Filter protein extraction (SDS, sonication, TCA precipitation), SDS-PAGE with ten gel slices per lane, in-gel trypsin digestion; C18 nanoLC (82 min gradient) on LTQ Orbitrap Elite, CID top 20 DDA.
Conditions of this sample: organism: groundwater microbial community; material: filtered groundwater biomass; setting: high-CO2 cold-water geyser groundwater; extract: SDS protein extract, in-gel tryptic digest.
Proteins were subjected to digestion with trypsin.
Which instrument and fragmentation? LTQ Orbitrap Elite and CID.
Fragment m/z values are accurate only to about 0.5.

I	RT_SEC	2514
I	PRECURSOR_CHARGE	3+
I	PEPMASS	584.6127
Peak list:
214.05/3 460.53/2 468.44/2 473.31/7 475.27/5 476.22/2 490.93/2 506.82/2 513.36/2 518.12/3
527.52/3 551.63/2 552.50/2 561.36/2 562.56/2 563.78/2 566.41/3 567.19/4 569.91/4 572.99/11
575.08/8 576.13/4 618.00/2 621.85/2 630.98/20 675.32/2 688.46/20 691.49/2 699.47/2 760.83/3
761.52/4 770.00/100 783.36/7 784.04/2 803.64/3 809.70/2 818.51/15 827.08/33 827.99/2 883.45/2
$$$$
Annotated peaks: [(214.05, "b2"), (475.27, "b4-17"), (476.22, "b4-17 isotope"), (506.82, "y9^2+"), (630.98, "y11^2+"), (688.46, "y12^2+"), (770.00, "y13^2+"), (803.64, "b14^2+"), (827.08, "y14^2+"), (883.45, "y8")]
Rank 1: VNYDTFETNEALHAK (confident, 99%)
Formula: C77H114N20O27
Calculated mass: 1750.8162 Da
Precursor mass error: +0.0 ppm
Matched intensity: 63%
Bonds covered: 7 of 14
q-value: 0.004